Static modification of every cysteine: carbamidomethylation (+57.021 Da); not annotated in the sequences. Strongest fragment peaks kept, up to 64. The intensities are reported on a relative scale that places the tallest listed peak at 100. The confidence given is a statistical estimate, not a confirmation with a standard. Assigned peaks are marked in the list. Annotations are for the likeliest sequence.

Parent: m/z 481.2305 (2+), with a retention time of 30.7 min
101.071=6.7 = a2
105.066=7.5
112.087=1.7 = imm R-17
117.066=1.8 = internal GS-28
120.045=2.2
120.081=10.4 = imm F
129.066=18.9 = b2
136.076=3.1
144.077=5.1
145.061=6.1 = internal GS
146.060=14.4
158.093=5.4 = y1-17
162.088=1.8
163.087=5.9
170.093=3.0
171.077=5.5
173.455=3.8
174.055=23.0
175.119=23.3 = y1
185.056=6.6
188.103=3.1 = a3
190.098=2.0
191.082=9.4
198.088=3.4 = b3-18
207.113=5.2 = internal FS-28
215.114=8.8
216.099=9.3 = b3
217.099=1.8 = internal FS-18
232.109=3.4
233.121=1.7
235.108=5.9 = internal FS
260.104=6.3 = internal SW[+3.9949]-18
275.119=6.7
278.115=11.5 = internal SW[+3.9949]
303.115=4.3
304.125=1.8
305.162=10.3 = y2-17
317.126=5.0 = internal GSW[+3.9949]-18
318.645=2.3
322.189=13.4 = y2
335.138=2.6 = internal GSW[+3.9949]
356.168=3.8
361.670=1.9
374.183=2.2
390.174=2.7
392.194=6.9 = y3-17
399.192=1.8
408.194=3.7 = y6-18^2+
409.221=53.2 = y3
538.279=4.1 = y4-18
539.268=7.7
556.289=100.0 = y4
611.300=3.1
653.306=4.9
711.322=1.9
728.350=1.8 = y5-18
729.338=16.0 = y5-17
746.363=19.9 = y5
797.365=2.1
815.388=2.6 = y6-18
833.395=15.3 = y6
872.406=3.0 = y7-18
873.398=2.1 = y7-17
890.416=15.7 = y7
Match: AGSW[+3.9949]FSFR
Certainty: 90%
Competing matches: none
Molecular formula: C45H60N12O12
Calculated monoisotopic mass: 960.4454 Da
Mass error: +1.1 ppm
Intensity explained: 72%
Residues the ladder does not order: none

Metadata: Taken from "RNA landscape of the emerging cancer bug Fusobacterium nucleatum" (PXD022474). Sample source (organism): Fusobacterium nucleatum subsp. nucleatum ATCC 23726. Sample conditions: strain: ATCC 23726. Digestion: trypsin. Acquired on Orbitrap Fusion with HCD.